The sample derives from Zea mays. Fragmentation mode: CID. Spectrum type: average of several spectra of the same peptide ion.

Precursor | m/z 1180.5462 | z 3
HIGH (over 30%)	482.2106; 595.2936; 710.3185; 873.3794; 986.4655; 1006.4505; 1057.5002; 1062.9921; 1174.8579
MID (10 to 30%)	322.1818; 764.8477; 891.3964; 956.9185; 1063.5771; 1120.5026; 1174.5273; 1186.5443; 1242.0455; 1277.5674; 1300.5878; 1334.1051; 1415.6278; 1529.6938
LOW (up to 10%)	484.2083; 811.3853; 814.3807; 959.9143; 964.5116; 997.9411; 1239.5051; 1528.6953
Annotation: 710.3185 = y5, 873.3794 = y6, 482.2106 = y3, 1006.4505 = b18++, 986.4655 = y7, 1057.5002 = y8, 595.2936 = y4, 1174.8579 = precursor-NH3+++, 1062.9921 = b19++, 1242.0455 = b22++, 956.9185 = b17++, 1277.5674 = b23++, 1334.1051 = b24++, 1120.5026 = b20++, 891.3964 = b16++, 1063.5771 = b10, 1186.5443 = y9, 1529.6938 = b27++, 1300.5878 = y10, 322.1818 = y2, 764.8477 = y12++, 811.3853 = b15++, 997.9411 = b18-NH3++, 964.5116 = b9, 1528.6953 = y12, 959.9143 = y15++, 814.3807 = y13++
Top candidate: NATLSVHQLVENADEC[Carbamidomethyl]MVLDNEALYDIC[Carbamidomethyl]FR
Certainty: 99%
Modified residues: carbamidomethylation on C16 and carbamidomethylation on C28
Theoretical neutral mass: 3538.6167 Da
Matched intensity: 94%
Bonds covered: 16 of 29
Order not shown by the fragments: N1-L9, E11-E15, F29-R30